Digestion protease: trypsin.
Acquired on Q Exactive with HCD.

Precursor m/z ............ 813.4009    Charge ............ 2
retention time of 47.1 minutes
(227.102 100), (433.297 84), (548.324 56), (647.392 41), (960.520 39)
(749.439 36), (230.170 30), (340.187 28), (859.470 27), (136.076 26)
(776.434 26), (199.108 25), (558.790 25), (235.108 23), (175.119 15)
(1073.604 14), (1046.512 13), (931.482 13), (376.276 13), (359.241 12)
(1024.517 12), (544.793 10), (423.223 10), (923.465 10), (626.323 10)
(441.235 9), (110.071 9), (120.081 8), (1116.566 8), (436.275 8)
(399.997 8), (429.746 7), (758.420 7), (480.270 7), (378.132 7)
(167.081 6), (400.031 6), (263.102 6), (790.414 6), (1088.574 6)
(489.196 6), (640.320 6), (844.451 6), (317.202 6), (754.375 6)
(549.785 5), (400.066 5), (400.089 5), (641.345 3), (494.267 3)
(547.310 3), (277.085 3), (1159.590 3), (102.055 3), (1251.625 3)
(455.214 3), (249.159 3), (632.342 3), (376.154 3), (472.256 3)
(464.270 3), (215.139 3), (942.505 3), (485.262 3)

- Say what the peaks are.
  - imm. E, 102.055
- imm. F, 120.081
- whole tag, 230.170
- a2, 235.108
- b2, 263.102
- internal PEL, 340.187
- internal M[Oxidation]EV, 376.154
- y1, 376.276
- internal TM[Oxidation]E, 378.132
- y2, 433.297
- internal PELT, 441.235
- b4, 489.196
- y3, 548.324
- y4, 647.392
- y5-H2O, 758.420
- y5, 776.434
- y6-CH4SO, 859.470
- y6, 923.465
- y7-CH4SO, 960.520
- y7, 1024.517
- y8-CH4SO, 1073.604

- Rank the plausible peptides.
  #1 DFPELTM[Oxidation]EVDGK[TMT6plex] (confident, 99%)

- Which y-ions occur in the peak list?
  y1, y2, y3, y4, y5, y6 and y7.

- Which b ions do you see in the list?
  b2 and b4.